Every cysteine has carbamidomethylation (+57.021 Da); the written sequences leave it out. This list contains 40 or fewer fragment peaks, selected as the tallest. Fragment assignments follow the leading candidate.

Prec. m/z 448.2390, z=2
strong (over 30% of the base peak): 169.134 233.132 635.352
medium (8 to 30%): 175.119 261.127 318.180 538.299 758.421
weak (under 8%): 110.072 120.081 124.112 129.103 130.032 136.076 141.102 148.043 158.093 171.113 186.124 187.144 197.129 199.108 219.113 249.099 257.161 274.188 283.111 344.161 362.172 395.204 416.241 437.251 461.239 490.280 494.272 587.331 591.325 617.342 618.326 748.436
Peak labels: 175.12: y1 +R, 274.19: y2 +V, 437.25: y3 +Y, 538.30: y4 +T, 635.35: y5 +P, 318.18: y5^2, 748.44: y6 +L, 261.13: b2 +M[Oxidation]L, 158.09: y1-NH3, 257.16: y2-NH3, 617.34: y5-H2O, 618.33: y5-NH3, 197.13: b2-CH4SO, 233.13: a2, 416.24: parent-CH4SO^2, 171.11: int. PT-CO, 199.11: int. PT, 344.16: int. PTY-H2O, 362.17: int. PTY, 461.24: int. PTYV, 136.08: imm. Y
Call: M[Oxidation]LPTYVR [0.99]
PTMs: oxidation on M1; Elemental formula: C40H66N10O11S; Calculated mass: 894.4633 Da; Matched intensity: 73%; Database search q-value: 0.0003; Neutral mass: 894.463 Da; Residues whose order the peaks leave open: none

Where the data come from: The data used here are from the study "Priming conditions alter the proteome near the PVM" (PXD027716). Species of origin: Mus musculus. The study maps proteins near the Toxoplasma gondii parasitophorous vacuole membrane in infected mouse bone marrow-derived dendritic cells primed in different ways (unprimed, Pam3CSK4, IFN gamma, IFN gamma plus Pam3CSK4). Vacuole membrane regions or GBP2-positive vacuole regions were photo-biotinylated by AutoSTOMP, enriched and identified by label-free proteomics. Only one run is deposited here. Methanol-fixed infected cells (2 h post-infection) stained for GBP2 and T. gondii; AutoSTOMP 2-photon photo-biotinylation of target regions; urea/SDS lysis, streptavidin bead enrichment, SDS elution, trypsin digestion; label-free LC-MS/MS on Q Exactive HF. Recorded for this sample: strain: T. gondii ME49 expressing GFP and luciferase; material: bone marrow-derived dendritic cells; treatment: Toxoplasma gondii infection; time: 2 h post-infection. enzyme=trypsin. How were the spectra acquired? On Q Exactive HF, using HCD.